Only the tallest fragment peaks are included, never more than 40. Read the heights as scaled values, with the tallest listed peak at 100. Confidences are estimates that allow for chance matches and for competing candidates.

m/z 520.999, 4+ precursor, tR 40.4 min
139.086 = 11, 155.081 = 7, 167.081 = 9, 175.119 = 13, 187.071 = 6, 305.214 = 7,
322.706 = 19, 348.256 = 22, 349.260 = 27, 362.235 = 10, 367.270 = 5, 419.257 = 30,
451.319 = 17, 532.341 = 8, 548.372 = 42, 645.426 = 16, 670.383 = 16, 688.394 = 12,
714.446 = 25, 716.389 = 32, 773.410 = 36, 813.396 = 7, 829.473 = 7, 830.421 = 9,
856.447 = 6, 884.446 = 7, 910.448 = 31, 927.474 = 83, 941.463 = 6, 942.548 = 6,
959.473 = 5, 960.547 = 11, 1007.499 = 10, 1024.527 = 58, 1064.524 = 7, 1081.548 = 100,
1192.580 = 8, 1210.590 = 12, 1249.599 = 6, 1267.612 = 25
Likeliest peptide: (tmtpro)-GGLS(ph)DGEGPPGGRGEAQR
How sure: confident, 99%
Runners-up: nothing close
PTMs: a TMTpro tag on the N-terminus and phosphorylation on S4
Monoisotopic mass: 2079.9660 Da
Intensity explained: 57%
Bond coverage: 10 of 17
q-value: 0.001
Precursor neutral mass: 2079.967 Da
Peak labels: int. GP = 155.081; y1+ = 175.119; int. GE = 187.071; whole tag = 305.214; b1+ = 362.235; b2+ = 419.257; b3+ = 532.341; y8-NH3+ = 813.396; y8+ = 830.421; y9-NH3+ = 910.448; y9+ = 927.474; b8-H3PO4+ = 959.473; y10-NH3+ = 1007.499; y10+ = 1024.527; y11-NH3+ = 1064.524; y11+ = 1081.548; y12-H2O+ = 1192.580; y12+ = 1210.590; y13-H2O+ = 1249.599; y13+ = 1267.612

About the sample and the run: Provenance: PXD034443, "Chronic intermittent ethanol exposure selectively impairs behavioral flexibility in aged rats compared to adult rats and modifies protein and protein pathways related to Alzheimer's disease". Species: Rattus norvegicus. Sample details: material: hippocampus; time: aged (70 weeks old at start); extract: phosphopeptide enrichment; tmt mix: ethanol gavage and water gavage rats; fraction: 11. Proteins were cut into peptides with trypsin. Spectra were acquired on Q Exactive HF.